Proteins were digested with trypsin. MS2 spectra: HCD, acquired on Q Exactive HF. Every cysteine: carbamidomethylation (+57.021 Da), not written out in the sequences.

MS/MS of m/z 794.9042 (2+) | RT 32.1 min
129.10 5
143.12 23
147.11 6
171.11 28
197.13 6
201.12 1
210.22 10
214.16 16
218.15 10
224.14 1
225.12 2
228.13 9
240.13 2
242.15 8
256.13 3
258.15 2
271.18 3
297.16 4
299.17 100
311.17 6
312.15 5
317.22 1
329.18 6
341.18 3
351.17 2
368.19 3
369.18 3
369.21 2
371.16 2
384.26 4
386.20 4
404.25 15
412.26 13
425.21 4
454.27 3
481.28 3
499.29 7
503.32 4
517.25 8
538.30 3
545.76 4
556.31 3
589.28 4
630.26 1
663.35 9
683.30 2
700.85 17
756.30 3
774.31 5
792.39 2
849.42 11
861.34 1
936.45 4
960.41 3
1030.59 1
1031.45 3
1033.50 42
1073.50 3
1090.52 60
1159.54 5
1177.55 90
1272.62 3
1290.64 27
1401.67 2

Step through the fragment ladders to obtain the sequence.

The precursor ion (m/z 794.9042, charge 2+) has a neutral mass of 1587.794 Da.

y series read C-terminus first; origin at water plus a proton (19.018):
y1 147.11: +128.09 = K
y2 218.15: +71.04 = A
y3 317.22: +99.07 = V
y4 404.25: +87.03 = S
y5 503.32: +99.07 = V
y6 663.35: +160.03 = C(+57.02)
y7 792.39: +129.04 = E
y8 849.42: +57.03 = G
y9 936.45: +87.03 = S
y10 1033.50: +97.05 = P
y11 1090.52: +57.02 = G
y12 1177.55: +87.03 = S
y13 1290.64: +113.09 = L/I
What is left from the last y ion to MH+: 298.16 = a gap, not read here

b ladder, starting at 1.007 for a proton, read from the N-terminus:
b2 171.11: +170.10 = a mass that would fit A + V, or G + L/I
b3 299.17: +128.06 = Q
b4 412.26: +113.09 = L/I
b5 499.29: +87.03 = S
b6 556.31: +57.02 = G

Partial sequence: <170.10>QLSGPSGECVSVAK. Read L as L or I.

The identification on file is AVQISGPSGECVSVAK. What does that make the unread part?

170.10 Da is AV, whose residues add up to 170.106.
Total: 1587.793 Da calculated, 1587.794 Da from the precursor.

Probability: 99%
Interpreted peaks:
y1-H2O: 129.10
a2: 143.12
y1: 147.11
b2: 171.11
y2-NH3: 201.12
QI-CO internal: 214.16
y2: 218.15
VQ internal: 228.13
ISG-H2O internal: 240.13
QI internal: 242.15
ISG internal: 258.15
a3: 271.18
b3: 299.17
QIS-H2O internal: 311.17
y3: 317.22
QIS internal: 329.18
PSGE internal: 371.16
a4: 384.26
QISG internal: 386.20
y4: 404.25
b4: 412.26
y8 2+: 425.21
b5-H2O: 481.28
b5: 499.29
y5: 503.32
y10 2+: 517.25
b6-H2O: 538.30
y11 2+: 545.76
b6: 556.31
y12 2+: 589.28
PSGECV internal: 630.26
y6: 663.35
y14-H2O 2+: 700.85
y7: 792.39
y8: 849.42
y9: 936.45
y10: 1033.50
y11: 1090.52
y12-H2O: 1159.54
y12: 1177.55
y13-H2O: 1272.62
y13: 1290.64
y14-NH3: 1401.67